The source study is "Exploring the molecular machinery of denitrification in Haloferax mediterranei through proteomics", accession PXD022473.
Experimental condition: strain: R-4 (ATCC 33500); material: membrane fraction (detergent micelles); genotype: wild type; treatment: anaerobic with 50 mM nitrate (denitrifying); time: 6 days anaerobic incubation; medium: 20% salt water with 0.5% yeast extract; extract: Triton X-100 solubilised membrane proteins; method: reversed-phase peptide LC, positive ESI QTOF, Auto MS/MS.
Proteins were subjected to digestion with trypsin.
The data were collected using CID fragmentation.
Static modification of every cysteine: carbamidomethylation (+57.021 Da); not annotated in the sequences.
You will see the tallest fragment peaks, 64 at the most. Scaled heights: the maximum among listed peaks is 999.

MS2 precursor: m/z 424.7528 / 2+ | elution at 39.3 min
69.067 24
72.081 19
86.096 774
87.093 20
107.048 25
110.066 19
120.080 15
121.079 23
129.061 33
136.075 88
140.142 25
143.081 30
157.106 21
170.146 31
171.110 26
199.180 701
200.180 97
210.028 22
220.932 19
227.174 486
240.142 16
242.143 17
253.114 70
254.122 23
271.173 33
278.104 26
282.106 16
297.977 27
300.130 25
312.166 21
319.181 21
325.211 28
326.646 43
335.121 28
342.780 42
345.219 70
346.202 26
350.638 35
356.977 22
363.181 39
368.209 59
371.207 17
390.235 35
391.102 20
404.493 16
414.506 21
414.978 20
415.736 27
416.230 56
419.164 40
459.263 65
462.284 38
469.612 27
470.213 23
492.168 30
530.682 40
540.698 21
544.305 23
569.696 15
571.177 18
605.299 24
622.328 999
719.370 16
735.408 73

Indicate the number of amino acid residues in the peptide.
Number of residues: 7.

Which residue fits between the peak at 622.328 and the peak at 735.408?
Gap of 113.080 observed, consistent with residue mass 113.084 for leucine or isoleucine (L/I).

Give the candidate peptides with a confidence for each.
IIYNGLR, very likely

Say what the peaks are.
[(86.10, "imm L/I"), (136.08, "imm Y"), (157.11, "y1-H2O"), (171.11, "internal GL"), (199.18, "a2"), (227.17, "b2"), (271.17, "y2-NH3"), (345.22, "y3"), (368.21, "y6++"), (390.24, "b3"), (416.23, "precursor-NH3++"), (459.26, "y4"), (605.30, "y5-NH3"), (622.33, "y5"), (735.41, "y6")]

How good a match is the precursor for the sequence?
The calculated m/z comes out at 424.7531, for an error of -0.6 ppm.

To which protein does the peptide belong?
ABC-type dipeptide/oligopeptide/nickel transport system, substrate binding protein (dppA, I3R7C1), residues 304 to 310.

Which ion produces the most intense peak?
The peak at m/z 622.328 is assigned to y5, which represents the last 5 residues (YNGLR), charge 1+.